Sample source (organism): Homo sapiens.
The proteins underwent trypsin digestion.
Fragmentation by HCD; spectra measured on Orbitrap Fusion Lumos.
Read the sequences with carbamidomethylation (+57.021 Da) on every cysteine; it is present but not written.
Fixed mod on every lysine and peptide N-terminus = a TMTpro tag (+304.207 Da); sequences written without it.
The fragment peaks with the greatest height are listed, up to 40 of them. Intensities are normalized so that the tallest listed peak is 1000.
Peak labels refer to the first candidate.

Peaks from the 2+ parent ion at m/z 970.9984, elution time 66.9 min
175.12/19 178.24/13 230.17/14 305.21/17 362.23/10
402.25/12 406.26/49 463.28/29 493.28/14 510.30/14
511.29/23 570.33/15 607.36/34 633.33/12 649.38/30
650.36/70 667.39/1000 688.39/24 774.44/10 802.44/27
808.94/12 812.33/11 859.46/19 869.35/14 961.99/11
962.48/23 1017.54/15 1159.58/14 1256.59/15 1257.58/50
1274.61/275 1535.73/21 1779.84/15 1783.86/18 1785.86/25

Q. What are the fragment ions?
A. y1 at 175.12, cleaved tag at 305.21, y3 at 402.25, b1 at 406.26, b2 at 463.28, int PPALN at 493.28, y5 at 570.33, y6-NH3 at 650.36, y6 at 667.39, b4 at 688.39, a5 at 774.44, b5 at 802.44, b6 at 859.46, p-H2O^2 at 961.99, p-NH3^2 at 962.48, b8 at 1159.58, b9-H2O at 1256.59, b9-NH3 at 1257.58, b9 at 1274.61, y14 at 1535.73

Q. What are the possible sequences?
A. TGPQNGWNDPPALNR
Assignment confidence: confident, 99%
Also possible: -